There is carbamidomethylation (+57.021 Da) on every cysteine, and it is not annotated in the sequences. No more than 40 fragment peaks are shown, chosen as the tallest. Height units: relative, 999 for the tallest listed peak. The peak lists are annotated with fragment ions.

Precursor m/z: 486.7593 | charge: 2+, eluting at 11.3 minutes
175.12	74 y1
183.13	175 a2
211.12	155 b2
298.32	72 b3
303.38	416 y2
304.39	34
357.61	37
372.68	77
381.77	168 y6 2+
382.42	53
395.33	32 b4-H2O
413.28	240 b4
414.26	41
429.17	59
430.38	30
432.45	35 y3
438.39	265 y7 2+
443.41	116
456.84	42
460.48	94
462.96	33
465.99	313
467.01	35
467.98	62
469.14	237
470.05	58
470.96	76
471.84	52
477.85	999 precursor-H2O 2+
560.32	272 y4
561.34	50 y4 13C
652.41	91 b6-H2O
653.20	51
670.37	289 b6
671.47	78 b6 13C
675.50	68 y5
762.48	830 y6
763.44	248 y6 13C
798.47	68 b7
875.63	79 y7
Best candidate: PLSDQEKR - 0.99
Mods: none
Calculated mass: 971.5036 Da
Precursor error: +0.5 ppm
Explained intensity: 76%
Cleavages seen: 7 of 7
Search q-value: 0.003
Neutral mass: 971.504 Da

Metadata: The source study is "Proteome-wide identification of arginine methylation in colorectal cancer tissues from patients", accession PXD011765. The sample was taken from Homo sapiens. Pooled tumour tissue lysed in urea, reduced, alkylated, trypsin digested, C18 desalted; PTMScan MMA or ADMA motif antibody enrichment; nanoLC C18 120-min gradient, LTQ Orbitrap Velos top-20 data-dependent CID. Sample details: material: colon tumour tissue, pooled from 10 patients; clinical group: colorectal cancer stage II and III. Proteins were subjected to digestion with trypsin. The spectra come from LTQ Orbitrap Velos, and fragmentation was by CID. Fragment tolerance: 0.5 m/z.